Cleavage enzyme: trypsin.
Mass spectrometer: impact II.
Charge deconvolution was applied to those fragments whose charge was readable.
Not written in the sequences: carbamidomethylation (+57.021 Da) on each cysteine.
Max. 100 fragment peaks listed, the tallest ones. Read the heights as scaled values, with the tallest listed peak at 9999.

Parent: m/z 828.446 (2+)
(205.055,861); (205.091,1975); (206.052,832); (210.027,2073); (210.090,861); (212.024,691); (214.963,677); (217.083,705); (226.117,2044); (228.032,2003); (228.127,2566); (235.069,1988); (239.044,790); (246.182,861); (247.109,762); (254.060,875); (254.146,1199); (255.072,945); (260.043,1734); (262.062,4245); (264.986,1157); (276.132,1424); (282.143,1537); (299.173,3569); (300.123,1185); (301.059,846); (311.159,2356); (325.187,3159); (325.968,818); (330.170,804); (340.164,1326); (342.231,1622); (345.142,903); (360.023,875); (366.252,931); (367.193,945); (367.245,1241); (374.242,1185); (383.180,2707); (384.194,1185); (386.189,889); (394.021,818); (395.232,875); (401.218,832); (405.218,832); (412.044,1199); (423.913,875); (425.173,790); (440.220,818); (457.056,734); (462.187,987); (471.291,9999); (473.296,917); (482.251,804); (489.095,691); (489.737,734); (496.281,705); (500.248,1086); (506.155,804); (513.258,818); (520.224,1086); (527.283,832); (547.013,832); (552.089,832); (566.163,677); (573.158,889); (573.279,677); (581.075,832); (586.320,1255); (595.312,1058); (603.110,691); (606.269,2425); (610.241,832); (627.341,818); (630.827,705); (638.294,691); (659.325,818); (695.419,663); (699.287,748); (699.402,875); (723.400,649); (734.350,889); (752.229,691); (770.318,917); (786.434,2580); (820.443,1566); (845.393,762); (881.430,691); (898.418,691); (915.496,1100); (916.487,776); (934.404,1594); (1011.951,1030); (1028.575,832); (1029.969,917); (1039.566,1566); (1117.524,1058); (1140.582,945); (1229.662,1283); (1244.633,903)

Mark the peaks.
226.117 is int(PGA); 246.182 is y2; 282.143 is b3-NH3; 299.173 is b3; 325.187 is int(PGAV); 374.242 is y4; 395.232 is b4-NH3; 471.291 is y5; 586.320 is y6; 699.402 is y7; 723.400 is b7-H2O; 786.434 is y8; 915.496 is y9; 1028.575 is y10; 1140.582 is y11-NH3; 1244.633 is y12

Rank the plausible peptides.
QVALSEIESLDPGAVK [0.99]